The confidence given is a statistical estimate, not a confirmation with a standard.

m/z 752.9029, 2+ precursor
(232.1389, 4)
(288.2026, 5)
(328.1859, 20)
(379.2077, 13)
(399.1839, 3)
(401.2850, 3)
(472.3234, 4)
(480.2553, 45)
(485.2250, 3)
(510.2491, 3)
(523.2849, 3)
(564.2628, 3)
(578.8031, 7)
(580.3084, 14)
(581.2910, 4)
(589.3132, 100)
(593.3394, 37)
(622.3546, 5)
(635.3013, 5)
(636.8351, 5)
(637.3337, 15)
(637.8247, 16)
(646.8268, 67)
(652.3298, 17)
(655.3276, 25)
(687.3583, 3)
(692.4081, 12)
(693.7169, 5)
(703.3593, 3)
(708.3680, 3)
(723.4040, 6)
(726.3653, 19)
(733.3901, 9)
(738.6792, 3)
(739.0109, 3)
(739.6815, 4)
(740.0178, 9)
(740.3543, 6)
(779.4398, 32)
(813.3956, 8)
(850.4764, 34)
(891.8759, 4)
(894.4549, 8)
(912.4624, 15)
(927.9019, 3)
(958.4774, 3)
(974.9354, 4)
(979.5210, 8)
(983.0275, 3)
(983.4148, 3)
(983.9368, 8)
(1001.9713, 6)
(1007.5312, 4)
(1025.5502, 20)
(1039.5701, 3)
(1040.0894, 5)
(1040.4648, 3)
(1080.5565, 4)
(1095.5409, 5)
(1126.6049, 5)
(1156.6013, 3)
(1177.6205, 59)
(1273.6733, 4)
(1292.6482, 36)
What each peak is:
- 232.1389: y2
- 328.1859: b3
- 379.2077: y3
- 399.1839: internal-PTEA
- 480.2553: y4
- 580.3084: y11-H2O^2
- 589.3132: y11^2
- 593.3394: y5
- 637.8247: y12-H2O^2
- 646.8268: y12^2
- 655.3276: b6
- 692.4081: y6
- 726.3653: b7
- 779.4398: y7
- 813.3956: b8
- 850.4764: y8
- 894.4549: b9-H2O
- 912.4624: b9
- 979.5210: y9
- 1007.5312: b10-H2O
- 1025.5502: b10
- 1080.5565: y10
- 1126.6049: b11
- 1177.6205: y11
- 1273.6733: b12
- 1292.6482: y12
Best match: VLDPTEASVITFGR
Assignment confidence: firm
Mods: none | Precursor mass error: -1.4 ppm | Matched intensity: 76% | Backbone bonds with an ion: 11 of 13 | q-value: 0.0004 | Precursor neutral mass: 1503.791 Da | Order not fixed by the main ion series: V1-L2, G13-R14

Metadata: Proteolysis was carried out with trypsin. The spectra come from LTQ Orbitrap Velos, and fragmentation was by CID.